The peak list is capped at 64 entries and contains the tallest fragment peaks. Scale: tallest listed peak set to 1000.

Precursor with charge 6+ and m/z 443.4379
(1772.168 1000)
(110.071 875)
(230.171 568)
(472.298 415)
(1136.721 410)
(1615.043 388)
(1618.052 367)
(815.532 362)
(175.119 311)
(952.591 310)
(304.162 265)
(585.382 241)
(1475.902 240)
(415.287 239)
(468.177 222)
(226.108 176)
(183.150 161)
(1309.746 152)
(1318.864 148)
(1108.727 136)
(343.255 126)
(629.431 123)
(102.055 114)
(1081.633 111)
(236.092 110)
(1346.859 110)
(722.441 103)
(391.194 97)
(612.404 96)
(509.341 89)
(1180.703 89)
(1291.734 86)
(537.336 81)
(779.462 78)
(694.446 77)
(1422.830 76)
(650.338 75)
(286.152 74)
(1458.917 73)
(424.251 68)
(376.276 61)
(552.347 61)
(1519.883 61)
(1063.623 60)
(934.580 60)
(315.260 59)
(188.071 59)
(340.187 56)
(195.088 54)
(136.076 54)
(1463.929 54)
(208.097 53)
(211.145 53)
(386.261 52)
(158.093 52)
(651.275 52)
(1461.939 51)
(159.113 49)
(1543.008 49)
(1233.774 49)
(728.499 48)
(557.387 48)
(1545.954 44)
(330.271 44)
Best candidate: [+229.1629]-IELHGK[+229.1629]PIEVEHSVPK[+229.1629]R [firm]
Modifications: a TMT 6/10/11-plex tag on the N-terminus, a TMT 6/10/11-plex tag on K6 and a TMT 6/10/11-plex tag on K16
Elemental formula: C112[13C]12H206N29[15N]3O31
Calculated monoisotopic mass: 2654.5840 Da
Mass error: -0.1 ppm
Explained intensity: 63%
Bond coverage: 15 of 16
From protein: Insulin-like growth factor 2 mRNA-binding protein 3 (IGF2BP3, O00425)
Residues: 61-77
Protein's organism: Homo sapiens
Precursor neutral mass: 2654.584 Da
Order not fixed by the main ion series: P15-K16
Marked peaks: imm. E (102.055); imm. H (110.071); y1-NH3 (158.093); y1 (175.119); PI-CO internal (183.150); HG internal (195.088); PI internal (211.145); tag ion (230.171); a1 (315.260); PIE internal (340.187); b1 (343.255); GK[+229.1629] internal (415.287); b2 (472.298); HGK[+229.1629] internal (552.347); a3 (557.387); b3 (585.382); y3-NH3 (612.404); y3 (629.431); a4 (694.446); b4 (722.441); y4 (728.499); b5 (779.462); y5 (815.532); y6-H2O (934.580); y6 (952.591); y7-H2O (1063.623); y7 (1081.633); a6 (1108.727); b6 (1136.721); y8 (1180.703); b7 (1233.774); y9-H2O (1291.734); y9 (1309.746); a8 (1318.864); b8 (1346.859); y10 (1422.830); b9 (1475.902); y11 (1519.883)

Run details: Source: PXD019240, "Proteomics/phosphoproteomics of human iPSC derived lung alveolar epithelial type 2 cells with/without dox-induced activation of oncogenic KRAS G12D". The specimen is from Homo sapiens. Conditions of this sample: strain: iPSC line with NKX2-1 GFP and SFTPC tdTomato reporters; material: iPSC-derived alveolar epithelial type 2 cells; genotype: doxycycline-inducible KRAS G12D in AAVS1; extract: whole proteome; tmt mix: doxycycline vs vehicle. The enzyme used for digestion was trypsin. The measurements were made on Q Exactive HF-X. Processing: isotope clusters collapsed and converted to charge 1; other peaks left as measured.